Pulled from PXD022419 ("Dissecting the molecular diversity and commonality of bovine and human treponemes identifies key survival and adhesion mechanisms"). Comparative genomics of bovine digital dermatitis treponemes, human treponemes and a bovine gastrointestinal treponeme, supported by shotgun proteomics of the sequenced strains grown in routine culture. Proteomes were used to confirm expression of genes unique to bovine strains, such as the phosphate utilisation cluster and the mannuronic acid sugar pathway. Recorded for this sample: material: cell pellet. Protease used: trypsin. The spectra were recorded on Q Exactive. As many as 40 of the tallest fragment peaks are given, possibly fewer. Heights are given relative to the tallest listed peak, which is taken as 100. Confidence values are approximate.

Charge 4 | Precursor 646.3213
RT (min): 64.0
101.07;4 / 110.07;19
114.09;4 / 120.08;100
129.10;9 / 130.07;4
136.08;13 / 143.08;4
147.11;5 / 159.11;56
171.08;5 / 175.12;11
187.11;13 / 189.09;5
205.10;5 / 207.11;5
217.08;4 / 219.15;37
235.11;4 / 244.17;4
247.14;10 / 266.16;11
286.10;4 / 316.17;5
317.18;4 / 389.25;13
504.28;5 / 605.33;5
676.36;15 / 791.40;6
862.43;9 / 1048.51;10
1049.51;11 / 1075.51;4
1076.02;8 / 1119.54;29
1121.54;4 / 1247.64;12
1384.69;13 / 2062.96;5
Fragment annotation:
- 175.12: y1
- 389.25: y3
- 504.28: y4
- 605.33: y5
- 676.36: y6
- 791.40: y7
- 862.43: y8
- 1048.51: y9
- 1119.54: y10
- 1247.64: y11
- 1384.69: y12
- 2062.96: y18
- 1075.51: y19++
- 247.14: b2
- 316.17: b3-H2O
- 219.15: a2
- 159.11: int. SV-CO
- 171.08: int. ST-H2O
- 187.11: int. SV
- 189.09: int. ST
- 207.11: int. FS-CO
- 217.08: int. TD
- 235.11: int. FS
- 266.16: int. HK
- 110.07: imm. H
- 120.08: imm. F
Best hit: VFSVSTDSEFVHKAWADATDTIR
Estimated confidence: 99%
Elemental formula: C115H172N30O38; Monoisotopic mass: 2581.2449 Da; Error: +4.3 ppm; Intensity explained: 83%; Bonds covered: 14 of 22; Protein match: Alkyl hydroperoxide reductase C (ahpC, A0A0B7GXQ1); Location: 71-93; Precursor neutral mass: 2581.256 Da; Residues whose order the peaks leave open: V1-F2, S3-V4, T6-V11, T21-I22